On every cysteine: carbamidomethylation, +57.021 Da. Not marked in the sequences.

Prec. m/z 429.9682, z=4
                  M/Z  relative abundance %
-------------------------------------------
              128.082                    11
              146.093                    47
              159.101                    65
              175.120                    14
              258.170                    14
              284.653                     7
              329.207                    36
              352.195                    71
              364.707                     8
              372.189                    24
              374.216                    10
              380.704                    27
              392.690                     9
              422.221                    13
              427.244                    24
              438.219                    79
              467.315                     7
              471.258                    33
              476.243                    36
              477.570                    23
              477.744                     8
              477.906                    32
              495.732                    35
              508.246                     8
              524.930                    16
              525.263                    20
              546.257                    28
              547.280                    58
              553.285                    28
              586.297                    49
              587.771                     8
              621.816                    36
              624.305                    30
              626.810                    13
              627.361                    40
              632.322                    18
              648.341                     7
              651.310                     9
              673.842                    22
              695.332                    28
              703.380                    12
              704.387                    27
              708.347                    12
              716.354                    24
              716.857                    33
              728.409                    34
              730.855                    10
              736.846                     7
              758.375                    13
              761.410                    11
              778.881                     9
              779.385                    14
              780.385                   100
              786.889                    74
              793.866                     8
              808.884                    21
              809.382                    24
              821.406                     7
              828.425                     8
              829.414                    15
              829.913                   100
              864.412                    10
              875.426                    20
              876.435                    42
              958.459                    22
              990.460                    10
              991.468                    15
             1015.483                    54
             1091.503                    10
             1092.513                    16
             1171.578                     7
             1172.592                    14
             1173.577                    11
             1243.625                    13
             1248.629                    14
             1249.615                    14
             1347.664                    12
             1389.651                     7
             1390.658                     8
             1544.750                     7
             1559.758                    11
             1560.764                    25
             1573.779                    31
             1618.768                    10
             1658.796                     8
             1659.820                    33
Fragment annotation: 175.120 is y1, 159.101 is z1, 258.170 is z2, 329.207 is z3, 476.243 is z4, 547.280 is z5, 703.380 is z6, 352.195 is z6++, 380.704 is z7++, 875.426 is z8, 438.219 is z8++, 990.460 is z9, 495.732 is z9++, 1091.503 is z10, 546.257 is z10++, 624.305 is z11++, 673.842 is z12++, 786.889 is z14++, 524.930 is z14+++, 146.093 is c1, 372.189 is c3, 471.258 is c4, 627.361 is c5, 728.409 is c6, 364.707 is c6++, 422.221 is c7++, 958.459 is c8, 1015.483 is c9, 508.246 is c9++, 1171.578 is c10, 586.297 is c10++, 621.816 is c11++, 1389.651 is c12, 695.332 is c12++, 730.855 is c13++, 1559.758 is c14, 780.385 is c14++, 704.387 is z6+H, 761.410 is z7+H, 876.435 is z8+H, 991.468 is z9+H, 1092.513 is z10+H, 1573.779 is z14+H, 525.263 is z14+++ M+1, 1390.658 is c12 M+1
Peptide matches: {"QEPVRTDDGRAM[Oxidation]AVR": "99%"}
Modifications: oxidation on M12
Formula: C68H117N25O25S
Theoretical neutral mass: 1715.8373 Da
Cleavages seen: 13 of 14
Observed mass: 1715.844 Da

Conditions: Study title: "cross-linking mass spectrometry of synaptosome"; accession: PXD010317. Organism of origin: Mus musculus. Cross-linking mass spectrometry with the MS-cleavable cross-linker DSSO was used to map protein-protein interactions and complex architecture in synaptosome and microsome fractions from mouse hippocampus and cerebellum. Each preparation was fractionated by strong cation exchange and the later, higher-charged fractions were analysed by LC-MS. Conditions of this sample: run type: fraction series; strain: C57BL/6; material: cerebellum; extract: synaptosome fraction; treatment: DSSO cross-linking; fraction: SCX fraction 19. Cleaved with trypsin. Instrument: LTQ Orbitrap Elite; fragmentation: ETD.